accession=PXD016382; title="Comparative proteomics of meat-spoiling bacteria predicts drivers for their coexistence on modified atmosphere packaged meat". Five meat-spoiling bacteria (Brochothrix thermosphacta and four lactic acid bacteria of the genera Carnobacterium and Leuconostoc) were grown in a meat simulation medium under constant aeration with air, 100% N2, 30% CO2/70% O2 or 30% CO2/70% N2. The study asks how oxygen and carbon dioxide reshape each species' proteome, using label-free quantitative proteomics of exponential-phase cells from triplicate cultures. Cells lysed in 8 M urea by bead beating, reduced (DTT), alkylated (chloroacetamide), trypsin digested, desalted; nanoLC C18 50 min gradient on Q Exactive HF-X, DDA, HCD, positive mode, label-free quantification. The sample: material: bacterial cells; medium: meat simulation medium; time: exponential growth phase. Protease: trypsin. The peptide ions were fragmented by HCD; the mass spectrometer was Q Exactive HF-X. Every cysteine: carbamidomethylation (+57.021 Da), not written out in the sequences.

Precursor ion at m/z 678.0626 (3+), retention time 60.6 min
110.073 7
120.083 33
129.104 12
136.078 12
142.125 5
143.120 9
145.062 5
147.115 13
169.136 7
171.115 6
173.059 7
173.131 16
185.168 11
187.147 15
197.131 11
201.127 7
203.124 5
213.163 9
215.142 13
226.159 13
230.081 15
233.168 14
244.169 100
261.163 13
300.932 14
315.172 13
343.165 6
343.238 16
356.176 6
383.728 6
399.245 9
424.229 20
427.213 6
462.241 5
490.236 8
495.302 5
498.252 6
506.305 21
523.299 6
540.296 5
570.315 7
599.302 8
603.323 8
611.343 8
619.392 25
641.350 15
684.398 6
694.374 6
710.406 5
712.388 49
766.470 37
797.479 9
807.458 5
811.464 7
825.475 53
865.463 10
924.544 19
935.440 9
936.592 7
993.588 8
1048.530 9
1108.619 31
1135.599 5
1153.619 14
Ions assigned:
y1: 147.115
y2: 244.169
y3: 343.238
y4: 506.305
y5: 619.392
y9: 993.588
y10: 1108.619
b2: 215.142
b5: 570.315
b6: 641.350
b7: 712.388
b8: 825.475
b9: 924.544
b12: 1153.619
y1-18: 129.104
y2-18: 226.159
b2-18: 197.131
b7-18: 694.374
b8-18: 807.458
b12-18: 1135.599
a2: 187.147
a8: 797.479
internal-GL-28: 143.120
internal-N[Deamidated]G-28: 145.062
internal-GL: 171.115
internal-N[Deamidated]G: 173.059
internal-LV-28: 185.168
internal-LV: 213.163
internal-N[Deamidated]GG: 230.081
internal-LF-28: 233.168
internal-LF: 261.163
internal-N[Deamidated]GGL: 343.165
internal-AFH: 356.176
internal-FIY: 424.229
internal-AFHA: 427.213
internal-FIYV: 523.299
H immonium: 110.073
F immonium: 120.083
Y immonium: 136.078
Candidates, best first:
- LTAFHAALVN[Deamidated]GGLFIYVPK (very likely, 85%)
Chemical formula: C99H150N22O24; Calculated monoisotopic mass: 2031.1193 Da; Error: +22.9 ppm; Backbone bonds with an ion: 13 of 18; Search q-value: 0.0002; Protein: Fe-S cluster assembly protein SufD (sufD, A0A1D2LDN5); Protein positions: 145-163; Protein's organism: Brochothrix thermosphacta; Order not shown by the fragments: L1-T2, A3-H5, L13-F14